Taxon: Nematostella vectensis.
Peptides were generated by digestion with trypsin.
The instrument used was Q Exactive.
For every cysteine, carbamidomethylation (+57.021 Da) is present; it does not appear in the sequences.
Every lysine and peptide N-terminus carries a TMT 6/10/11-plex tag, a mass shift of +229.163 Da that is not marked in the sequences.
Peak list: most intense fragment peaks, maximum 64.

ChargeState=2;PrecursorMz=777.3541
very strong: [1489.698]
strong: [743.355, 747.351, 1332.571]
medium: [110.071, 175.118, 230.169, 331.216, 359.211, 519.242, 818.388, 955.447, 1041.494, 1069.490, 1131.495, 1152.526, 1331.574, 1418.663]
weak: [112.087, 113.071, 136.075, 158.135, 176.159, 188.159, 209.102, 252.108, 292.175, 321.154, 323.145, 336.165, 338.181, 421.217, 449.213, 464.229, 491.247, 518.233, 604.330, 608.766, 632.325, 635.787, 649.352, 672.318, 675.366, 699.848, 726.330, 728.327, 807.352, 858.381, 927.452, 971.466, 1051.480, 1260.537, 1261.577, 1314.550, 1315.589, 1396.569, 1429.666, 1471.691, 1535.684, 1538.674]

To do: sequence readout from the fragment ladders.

The precursor ion at m/z 777.3541 carries charge 2+, so its neutral mass is 1552.694 Da.

Start at 19.018 (water plus a proton) and follow the y series from the C-terminus:
y1 175.118: +156.100 = R
y2 338.181: +163.063 = Y
y? 807.352: +469.171 = a gap, not read here
End of the y ladder to MH+: 746.35 = a gap, not read here

The b ladder begins at 1.007 (a proton) and is read from the N-terminus:
b1 359.211: +358.204 = E with the terminal +229.16
b2 519.242: +160.031 = C(+57.02)
b3 632.325: +113.083 = L/I
b4 747.351: +115.026 = D
b5 818.388: +71.037 = A
b6 955.447: +137.059 = H
b7 1069.490: +114.043 = N
The whole peptide (MH+ - H2O) lies 466.20 above the last b ion, matching a gap, not read here

Given the precursor mass, the b ion at 1069.490 and the y ion at 338.181 break bonds that are 147.04 apart: M(+15.99)

The matched sequence, ECLDAHNM(ox)YR, has a theoretical mass of 1552.697 Da. The mass differences alone cannot distinguish L from I.

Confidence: very strong
Fragment ions: 175.118 y1, 338.181 y2, 807.352 y6, 518.233 y8^2, 359.211 b1, 519.242 b2, 632.325 b3, 747.351 b4, 818.388 b5, 955.447 b6, 1069.490 b7, 608.766 b8^2, 321.154 y2-17, 421.217 y3-64, 672.318 y5-64, 743.355 y6-64, 858.381 y7-64, 971.466 y8-64, 1131.495 y9-64, 1051.480 b7-18, 1152.526 b8-64, 1315.589 b9-64, 331.216 a1, 491.247 a2, 604.330 a3, 927.452 a6, 1041.494 a7, 323.145 AHN internal, 110.071 imm H, 112.087 imm R-17, 136.075 imm Y, 230.169 tag ion